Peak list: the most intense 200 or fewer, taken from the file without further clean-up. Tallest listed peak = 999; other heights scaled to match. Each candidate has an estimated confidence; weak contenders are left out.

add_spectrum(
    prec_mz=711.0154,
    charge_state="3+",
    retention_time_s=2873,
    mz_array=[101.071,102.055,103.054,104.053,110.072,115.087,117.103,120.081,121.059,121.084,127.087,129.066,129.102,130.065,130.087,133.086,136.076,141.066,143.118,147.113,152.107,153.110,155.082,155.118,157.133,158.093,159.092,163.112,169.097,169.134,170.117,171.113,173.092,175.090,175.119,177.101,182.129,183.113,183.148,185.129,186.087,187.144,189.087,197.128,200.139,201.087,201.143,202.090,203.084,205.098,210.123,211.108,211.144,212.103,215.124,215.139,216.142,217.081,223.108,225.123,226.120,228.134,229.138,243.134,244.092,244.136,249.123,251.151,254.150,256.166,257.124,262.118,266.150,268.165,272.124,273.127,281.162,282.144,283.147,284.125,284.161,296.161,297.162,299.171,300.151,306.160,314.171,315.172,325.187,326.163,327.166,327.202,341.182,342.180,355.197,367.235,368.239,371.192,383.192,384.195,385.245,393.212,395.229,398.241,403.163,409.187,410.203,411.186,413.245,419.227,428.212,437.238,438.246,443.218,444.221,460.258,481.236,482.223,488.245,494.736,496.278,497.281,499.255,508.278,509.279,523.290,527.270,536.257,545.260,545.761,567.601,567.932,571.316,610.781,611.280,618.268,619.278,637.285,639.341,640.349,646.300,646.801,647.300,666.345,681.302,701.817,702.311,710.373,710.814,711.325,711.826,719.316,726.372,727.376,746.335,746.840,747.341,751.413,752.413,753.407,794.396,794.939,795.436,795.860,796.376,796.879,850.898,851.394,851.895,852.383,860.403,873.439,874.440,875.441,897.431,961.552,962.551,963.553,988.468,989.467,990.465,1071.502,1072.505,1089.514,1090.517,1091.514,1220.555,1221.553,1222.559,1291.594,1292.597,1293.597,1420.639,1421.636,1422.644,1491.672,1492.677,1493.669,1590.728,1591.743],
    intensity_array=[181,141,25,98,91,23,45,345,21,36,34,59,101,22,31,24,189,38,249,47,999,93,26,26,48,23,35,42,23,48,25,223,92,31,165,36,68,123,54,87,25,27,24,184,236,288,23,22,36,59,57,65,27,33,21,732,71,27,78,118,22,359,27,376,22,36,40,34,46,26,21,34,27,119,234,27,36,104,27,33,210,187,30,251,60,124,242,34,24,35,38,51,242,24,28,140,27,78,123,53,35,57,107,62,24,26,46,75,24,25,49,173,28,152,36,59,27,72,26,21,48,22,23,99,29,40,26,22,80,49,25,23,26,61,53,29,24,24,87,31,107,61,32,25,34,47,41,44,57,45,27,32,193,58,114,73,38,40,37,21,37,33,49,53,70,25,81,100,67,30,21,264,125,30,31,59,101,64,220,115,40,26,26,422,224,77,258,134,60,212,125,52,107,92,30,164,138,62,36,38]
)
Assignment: ELAVQVAEAMTDFSK(cr)HMR, 0.99
Modified residues: crotonylation on K15 | Chemical formula: C92H147N25O29S2 | Calculated mass: 2130.0238 Da | Precursor mass error: +0.3 ppm | Matched intensity: 63% | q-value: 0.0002 | Protein match: ATP-dependent RNA helicase DeaD (deaD, Q8XA87) | Order not fixed by the main ion series: E1-L2, V4-Q5
Ions assigned: y1 +R 175.119 | y2 +M 306.160 | y3 +H 443.218 | y4 +K(cr) 639.341 | y5 +S 726.372 | y6 +F 873.439 | y7 +D 988.468 | y7++ 494.736 | y8 +T 1089.514 | y8++ 545.260 | y9 +M 1220.555 | y9++ 610.781 | y10 +A 1291.594 | y10++ 646.300 | y11 +E 1420.639 | y12 +A 1491.672 | y12++ 746.335 | y13 +V 1590.728 | b2 +EL 243.134 | b3 +A 314.171 | y1-NH3 158.093 | y8-H2O 1071.502 | y8-H2O++ 536.257 | y11-H2O++ 701.817 | y14-H2O++ 850.898 | y14-NH3++ 851.394 | b2-H2O 225.123 | b3-H2O 296.161 | b4-H2O 395.229 | b5-H2O 523.290 | a1 102.055 | a2 215.139 | internal AV-CO 143.118 | internal LA-CO 157.133 | internal AV 171.113 | internal AE-CO 173.092 | internal AM-CO 175.090 | internal LA 185.129 | internal TD-CO 189.087 | internal VQ-CO 200.139 | internal AE 201.087 | internal AM 203.084 | internal TD 217.081 | internal VQ 228.134 | internal SK(cr)-CO 256.166 | internal SK(cr)-H2O 266.150 | internal AEA 272.124 | internal SK(cr) 284.161 | internal AVQ 299.171 | internal VQV 327.202 | internal VAEA 371.192 | internal AVQV 398.241 | internal AEAM 403.163 | internal QVAE 428.212 | imm(Q) 101.071 | imm(M) 104.053 | imm(H) 110.072 | imm(F) 120.081 | imm(F) isotope 121.084 | internal VQ-CO isotope 201.143 | internal AE isotope 202.090 | a2 isotope 216.142 | internal VQ isotope 229.138 | b2 isotope 244.136 | internal AEA isotope 273.127 | b3-H2O isotope 297.162 | b3 isotope 315.172 | y3 isotope 444.221 | y8++ isotope 545.761 | y9++ isotope 611.280 | y4 isotope 640.349 | y10++ isotope 646.801 | y10++ 2nd isotope 647.300 | y5 isotope 727.376 | y12++ isotope 746.840 | y12++ 2nd isotope 747.341 | y14-NH3++ isotope 851.895 | y6 isotope 874.440 | y6 2nd isotope 875.441 | y7 isotope 989.467 | y7 2nd isotope 990.465 | y8-H2O isotope 1072.505 | y8 isotope 1090.517 | y8 2nd isotope 1091.514 | y9 isotope 1221.553 | y9 2nd isotope 1222.559 | y10 isotope 1292.597 | y10 2nd isotope 1293.597 | y11 isotope 1421.636 | y11 2nd isotope 1422.644 | y12 isotope 1492.677 | y12 2nd isotope 1493.669 | y13 isotope 1591.743

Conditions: Source organism: Escherichia coli. Experimental condition: material: whole-cell protein; genotype: wild type; extract: crotonyl-lysine peptide enrichment. Cleaved with trypsin. MS/MS on Q Exactive, fragmentation by HCD.